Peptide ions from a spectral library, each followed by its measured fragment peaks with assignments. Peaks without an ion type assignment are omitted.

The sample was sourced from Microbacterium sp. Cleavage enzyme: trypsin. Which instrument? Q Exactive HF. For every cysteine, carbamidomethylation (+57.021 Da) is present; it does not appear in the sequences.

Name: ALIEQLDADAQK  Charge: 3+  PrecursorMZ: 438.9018
101.07 331 imm. Q
102.06 73 imm. E
129.10 204 y1-H2O
130.09 99 y1-NH3
147.11 360 y1
157.13 999 a2
185.13 546 b2
257.16 74 y2-H2O
258.11 90 internal ADA
258.14 198 y2-NH3
275.17 93 y2
298.21 277 b3
346.21 330 y3
371.19 118 internal IEQ
427.26 197 b4
461.24 108 y4
532.27 261 y5
647.30 362 y6
760.39 67 y7
Confidence: confident, 99%